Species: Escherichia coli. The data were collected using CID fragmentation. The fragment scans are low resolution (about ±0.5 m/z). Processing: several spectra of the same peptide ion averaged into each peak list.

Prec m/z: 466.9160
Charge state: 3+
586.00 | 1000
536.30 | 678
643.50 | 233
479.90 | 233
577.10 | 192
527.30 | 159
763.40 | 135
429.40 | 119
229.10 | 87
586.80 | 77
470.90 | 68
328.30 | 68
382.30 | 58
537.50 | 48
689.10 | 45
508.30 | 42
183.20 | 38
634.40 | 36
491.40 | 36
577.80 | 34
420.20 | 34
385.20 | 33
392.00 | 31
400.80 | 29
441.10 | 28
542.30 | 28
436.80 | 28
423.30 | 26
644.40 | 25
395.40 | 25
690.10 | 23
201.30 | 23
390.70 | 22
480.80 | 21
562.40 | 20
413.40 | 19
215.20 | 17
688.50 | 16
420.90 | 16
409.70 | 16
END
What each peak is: y4 = 491.40, y7^2+ = 400.80, y9^2+ = 479.90, y10^2+ = 536.30, y11^2+ = 586.00, y12^2+ = 643.50, b2 = 229.10, b3 = 328.30, b5 = 542.30, y10-18^2+ = 527.30, y11-18^2+ = 577.10, y8^2+ or y12^3+ = 429.40
Possible identities:
1. LDVLTGHTATNTR 0.99
PTMs: none | Molecular formula: C58H99N19O21 | Backbone bonds with an ion: 7 of 12 | Source protein: Antigen 43 (flu, P39180) | Location: 349-361 | Protein's organism: Escherichia coli